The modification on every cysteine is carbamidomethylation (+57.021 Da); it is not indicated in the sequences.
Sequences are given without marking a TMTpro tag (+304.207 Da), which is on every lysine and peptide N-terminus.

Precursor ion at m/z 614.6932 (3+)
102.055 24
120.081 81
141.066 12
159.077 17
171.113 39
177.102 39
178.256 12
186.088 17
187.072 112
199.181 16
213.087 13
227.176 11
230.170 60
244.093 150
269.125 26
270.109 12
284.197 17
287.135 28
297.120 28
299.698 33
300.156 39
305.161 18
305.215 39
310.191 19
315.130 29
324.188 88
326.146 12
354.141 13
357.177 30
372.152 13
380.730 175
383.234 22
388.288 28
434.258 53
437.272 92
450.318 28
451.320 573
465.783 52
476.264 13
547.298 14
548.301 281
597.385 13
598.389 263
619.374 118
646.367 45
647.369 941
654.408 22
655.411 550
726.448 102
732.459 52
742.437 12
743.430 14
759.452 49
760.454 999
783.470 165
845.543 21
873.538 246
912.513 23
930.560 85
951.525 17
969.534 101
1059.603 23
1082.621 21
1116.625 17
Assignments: 451.32 y1+ | 598.39 y2+ | 299.70 y2++ | 655.41 y3+ | 726.45 y4+ | 783.47 y5+ | 912.51 y6+ | 969.53 y7+ | 1082.62 y8+ | 434.26 b1+ | 548.30 b2+ | 647.37 b3+ | 760.45 b4+ | 873.54 b5+ | 930.56 b6+ | 1059.60 b7+ | 1116.63 b8+ | 951.53 y7-H2O+ | 476.26 y7-H2O++ | 742.44 b4-H2O+ | 743.43 b4-NH3+ | 619.37 a3+ | 732.46 a4+ | 845.54 a5+ | 159.08 GE-CO internal | 171.11 IG internal | 186.09 GAG internal | 187.07 GE internal | 199.18 LI-CO internal | 227.18 LI internal | 244.09 GEG internal | 284.20 LIG internal | 300.16 IGE internal | 315.13 GEGA internal | 357.18 IGEG internal | 102.06 imm. E | 120.08 imm. F | 305.22 intact tag
Match: ENVLIGEGAGFK (confidence 99%)
Modified residues: only the fixed ones
Chemical formula: C71[13C]14H138N16[15N]4O24
Monoisotopic mass: 1841.0544 Da
Intensity explained: 85%
Source protein: Medium-chain specific acyl-CoA dehydrogenase, mitochondrial (Acadm, P45952)
Position in protein: 260-271
Species: Mus musculus
Neutral mass: 1841.058 Da
Residues the ladder does not order: none

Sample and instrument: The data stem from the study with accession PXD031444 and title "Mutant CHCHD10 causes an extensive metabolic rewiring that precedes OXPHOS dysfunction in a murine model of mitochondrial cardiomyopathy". The sample was taken from Mus musculus. Sample conditions: material: heart. Cleaved with trypsin. Data were collected with HCD fragmentation on Orbitrap Fusion Lumos.